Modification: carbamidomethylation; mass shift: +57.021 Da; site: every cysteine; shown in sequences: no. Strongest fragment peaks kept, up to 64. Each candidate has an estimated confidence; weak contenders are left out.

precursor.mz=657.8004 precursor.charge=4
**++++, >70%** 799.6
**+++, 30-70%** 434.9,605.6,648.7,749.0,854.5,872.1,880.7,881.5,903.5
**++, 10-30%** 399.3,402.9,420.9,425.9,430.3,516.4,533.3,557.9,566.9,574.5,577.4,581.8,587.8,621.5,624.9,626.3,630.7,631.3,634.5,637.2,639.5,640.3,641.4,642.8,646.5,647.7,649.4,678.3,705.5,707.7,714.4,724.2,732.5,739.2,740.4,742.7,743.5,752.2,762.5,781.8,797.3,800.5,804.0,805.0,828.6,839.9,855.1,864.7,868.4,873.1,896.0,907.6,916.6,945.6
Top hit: TRDM(ox)GGYAYTSDFTHAVIDNLQH [almost certain]
Modified residues: oxidation on M4; Theoretical neutral mass: 2627.1711 Da; Bonds covered: 9 of 22; Residues the ladder does not order: T1-G5, G6-Y7, D12-A16, D19-H23
Peaks accounted for:
- b7++, 399.3
- b8++, 434.9
- b9++, 516.4
- b10++, 566.9
- b5+, 577.4
- y5+, 626.3
- y12++, 705.5
- y13++, 749.0
- b7+, 797.3
- y14++, 799.6
- b8+, 868.4
- y15++, 880.7
- b16++, 896.0
- y16++, 916.6
- b17++, 945.6

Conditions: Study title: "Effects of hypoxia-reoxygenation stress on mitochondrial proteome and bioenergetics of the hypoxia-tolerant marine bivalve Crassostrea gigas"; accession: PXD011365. Organism of origin: Magallana gigas. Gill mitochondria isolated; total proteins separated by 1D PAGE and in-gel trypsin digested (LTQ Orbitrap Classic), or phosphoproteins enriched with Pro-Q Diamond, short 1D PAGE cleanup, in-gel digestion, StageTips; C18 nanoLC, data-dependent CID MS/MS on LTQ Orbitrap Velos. Protease: trypsin. Low-resolution MS/MS; allow 0.5 m/z on fragment masses.